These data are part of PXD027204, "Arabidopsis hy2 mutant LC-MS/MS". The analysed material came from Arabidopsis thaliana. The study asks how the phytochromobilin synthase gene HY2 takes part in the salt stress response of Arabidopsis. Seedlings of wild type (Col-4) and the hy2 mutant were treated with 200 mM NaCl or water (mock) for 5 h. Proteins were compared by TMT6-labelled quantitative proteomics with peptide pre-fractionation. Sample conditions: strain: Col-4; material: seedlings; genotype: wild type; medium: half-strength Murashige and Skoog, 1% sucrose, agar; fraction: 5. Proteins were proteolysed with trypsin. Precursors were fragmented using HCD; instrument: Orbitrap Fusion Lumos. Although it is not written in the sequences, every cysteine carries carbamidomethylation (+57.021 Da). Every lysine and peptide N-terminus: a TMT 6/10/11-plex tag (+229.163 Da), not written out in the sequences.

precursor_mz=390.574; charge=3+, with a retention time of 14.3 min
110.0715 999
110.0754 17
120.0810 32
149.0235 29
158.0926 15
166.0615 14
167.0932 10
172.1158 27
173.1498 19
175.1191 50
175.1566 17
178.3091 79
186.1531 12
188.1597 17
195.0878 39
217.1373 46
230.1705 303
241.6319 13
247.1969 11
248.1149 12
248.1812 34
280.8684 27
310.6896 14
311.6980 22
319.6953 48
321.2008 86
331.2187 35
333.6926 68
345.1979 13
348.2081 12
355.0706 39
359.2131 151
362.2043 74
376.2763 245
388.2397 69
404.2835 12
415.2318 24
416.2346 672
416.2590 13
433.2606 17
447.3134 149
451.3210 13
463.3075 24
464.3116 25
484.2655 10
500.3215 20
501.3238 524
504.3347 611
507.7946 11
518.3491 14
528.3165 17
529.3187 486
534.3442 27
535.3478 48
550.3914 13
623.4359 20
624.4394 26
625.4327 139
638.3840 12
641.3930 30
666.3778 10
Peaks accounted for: 376.28 y1 +K, 447.31 y2 +A, 504.33 y3 +G, 641.39 y4 +H, 321.20 y4++, 359.21 b1 +E, 416.23 b2 +G, 529.32 b3 +I, 666.38 b4 +H, 333.69 b4++, 362.20 b5++ +G, 331.22 a1, 388.24 a2, 501.32 a3, 638.38 a4, 167.09 int. HG-CO, 195.09 int. HG, 110.07 Imm-H, 230.17 whole tag
Putative peptide: EGIHGAK, probability 0.99
Calculated mass: 1168.6970 Da
Intensity explained: 81%
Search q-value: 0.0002
Precursor neutral mass: 1168.700 Da